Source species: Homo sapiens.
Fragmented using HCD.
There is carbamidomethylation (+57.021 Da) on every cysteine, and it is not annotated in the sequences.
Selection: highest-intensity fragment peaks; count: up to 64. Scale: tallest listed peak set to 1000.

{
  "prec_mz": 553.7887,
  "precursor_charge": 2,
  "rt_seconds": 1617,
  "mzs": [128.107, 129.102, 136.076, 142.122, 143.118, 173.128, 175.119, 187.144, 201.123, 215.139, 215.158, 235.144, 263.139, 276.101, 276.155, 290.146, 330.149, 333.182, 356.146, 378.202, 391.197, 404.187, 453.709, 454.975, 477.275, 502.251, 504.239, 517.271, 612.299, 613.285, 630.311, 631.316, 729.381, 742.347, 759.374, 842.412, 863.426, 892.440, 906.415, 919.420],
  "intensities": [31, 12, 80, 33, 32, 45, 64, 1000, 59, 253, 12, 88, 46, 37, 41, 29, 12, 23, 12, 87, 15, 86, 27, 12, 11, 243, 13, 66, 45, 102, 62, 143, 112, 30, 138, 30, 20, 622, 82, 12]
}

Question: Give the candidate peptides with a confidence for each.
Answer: TIYVQPEQ(+0.98)K
Conf.: 99%

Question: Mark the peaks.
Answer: y1-H2O 129.102; Y immonium 136.076; a2 187.144; b2 215.139; int. YV-CO 235.144; int. YV 263.139; y2 276.155; int. PEQ(+0.98) 356.146; b3 378.202; int. YVQ 391.197; b4 477.275; y4 502.251; y5-H2O 612.299; y5-NH3 613.285; y5 630.311; y6 729.381; y7 892.440

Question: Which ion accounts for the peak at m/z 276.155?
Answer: m/z 276.155 is identified as y2, representing the last 2 residues (QK), charge 1+.

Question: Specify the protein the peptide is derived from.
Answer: Glutamyl aminopeptidase (ENPEP, Q07075), residues 308 to 316.